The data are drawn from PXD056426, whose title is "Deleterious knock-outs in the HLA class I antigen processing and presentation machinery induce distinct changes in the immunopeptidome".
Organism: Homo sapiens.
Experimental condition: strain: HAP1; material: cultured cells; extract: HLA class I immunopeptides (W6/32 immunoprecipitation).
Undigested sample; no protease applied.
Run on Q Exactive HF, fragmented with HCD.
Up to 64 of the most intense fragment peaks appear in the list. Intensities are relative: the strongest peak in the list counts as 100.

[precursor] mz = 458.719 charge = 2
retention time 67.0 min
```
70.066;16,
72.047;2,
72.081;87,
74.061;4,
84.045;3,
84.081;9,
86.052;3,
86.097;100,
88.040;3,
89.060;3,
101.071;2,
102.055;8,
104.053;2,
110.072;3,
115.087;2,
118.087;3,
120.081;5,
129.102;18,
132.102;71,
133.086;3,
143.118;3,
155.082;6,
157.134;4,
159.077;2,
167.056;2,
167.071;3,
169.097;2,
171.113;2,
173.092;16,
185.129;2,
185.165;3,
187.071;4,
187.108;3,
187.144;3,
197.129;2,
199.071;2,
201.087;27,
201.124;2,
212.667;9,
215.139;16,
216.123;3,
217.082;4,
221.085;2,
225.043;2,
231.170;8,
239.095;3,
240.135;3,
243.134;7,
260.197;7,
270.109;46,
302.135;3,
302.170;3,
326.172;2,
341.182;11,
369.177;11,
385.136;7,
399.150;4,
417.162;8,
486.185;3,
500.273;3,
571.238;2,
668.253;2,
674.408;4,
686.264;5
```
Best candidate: AETDPGDVL
How sure: 0.98
Elemental formula: C38H61N9O17
Matched intensity: 73%
Bond coverage: 6 of 8
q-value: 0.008
Organism: Homo sapiens
Precursor neutral mass: 915.423 Da
Matched peaks: imm(P) at 70.066, imm(V) at 72.081, imm(T) at 74.061, imm(E-H2O) at 84.045, imm(L/I) at 86.097, imm(D) at 88.040, imm(E) at 102.055, y1 at 132.102, int. PG at 155.082, a2 at 173.092, int. TD-H2O at 199.071, b2 at 201.087, int. TD at 217.082, y2 at 231.170, int. DPG at 270.109, b3 at 302.135, int. PGDV at 369.177, int. DPGD at 385.136, b4-H2O at 399.150, b4 at 417.162, y5 at 500.273, b6 at 571.238, b7-H2O at 668.253, b7 at 686.264